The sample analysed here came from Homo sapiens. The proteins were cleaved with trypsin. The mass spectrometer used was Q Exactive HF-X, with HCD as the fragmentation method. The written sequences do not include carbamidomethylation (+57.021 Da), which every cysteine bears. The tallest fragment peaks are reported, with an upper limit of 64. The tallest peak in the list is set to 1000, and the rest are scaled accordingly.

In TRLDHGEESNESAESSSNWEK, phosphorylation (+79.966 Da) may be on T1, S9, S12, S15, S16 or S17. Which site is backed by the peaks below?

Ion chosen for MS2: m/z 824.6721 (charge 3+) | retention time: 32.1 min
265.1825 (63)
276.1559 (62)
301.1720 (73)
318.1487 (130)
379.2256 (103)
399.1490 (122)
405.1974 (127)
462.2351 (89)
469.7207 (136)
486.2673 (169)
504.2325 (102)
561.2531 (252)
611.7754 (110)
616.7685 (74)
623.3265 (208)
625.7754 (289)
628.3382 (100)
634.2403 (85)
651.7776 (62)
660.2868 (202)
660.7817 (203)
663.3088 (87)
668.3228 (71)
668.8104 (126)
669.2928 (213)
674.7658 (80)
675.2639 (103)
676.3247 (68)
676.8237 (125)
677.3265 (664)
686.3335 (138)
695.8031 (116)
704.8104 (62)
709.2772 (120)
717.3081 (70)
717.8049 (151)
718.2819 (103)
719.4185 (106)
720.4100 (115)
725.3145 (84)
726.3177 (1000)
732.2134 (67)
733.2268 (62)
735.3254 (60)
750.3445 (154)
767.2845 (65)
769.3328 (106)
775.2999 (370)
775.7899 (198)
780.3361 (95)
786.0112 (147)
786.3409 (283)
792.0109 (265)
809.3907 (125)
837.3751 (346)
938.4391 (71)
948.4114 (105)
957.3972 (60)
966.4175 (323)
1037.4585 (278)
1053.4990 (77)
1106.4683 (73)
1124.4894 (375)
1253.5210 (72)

b11++ at 674.7658, y10 at 1124.4894 and y11 at 1253.5210 can be explained by S9 but not by S12. Fits S9, not S15: y7 at 837.3751, y8 at 966.4175 and y10 at 1124.4894. S9 fits y7 at 837.3751, y8 at 966.4175 and y10 at 1124.4894; the alternative, S16, fails to. Site assignment: S9 (TRLDHGEES(ph)NESAESSSNWEK).

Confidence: 99%
Assigned peaks:
m/z 276.1559: y2
m/z 462.2351: y3
m/z 663.3088: y5
m/z 750.3445: y6
m/z 837.3751: y7
m/z 966.4175: y8
m/z 1037.4585: y9
m/z 1124.4894: y10
m/z 1253.5210: y11
m/z 486.2673: b4
m/z 623.3265: b5
m/z 809.3907: b7
m/z 405.1974: b7++
m/z 938.4391: b8
m/z 469.7207: b8++
m/z 674.7658: b11++
m/z 718.2819: b12++
m/z 948.4114: y8-H2O
m/z 1106.4683: y10-H2O
m/z 504.2325: b9-H3PO4++
m/z 561.2531: b10-H3PO4++
m/z 625.7754: b11-H3PO4++
m/z 669.2928: b12-H3PO4++
m/z 709.2772: b12-H2O++
m/z 704.8104: b13-H3PO4++
m/z 769.3328: b14-H3PO4++
m/z 792.0109: prec-H3PO4+++
m/z 675.2639: b11++ 13C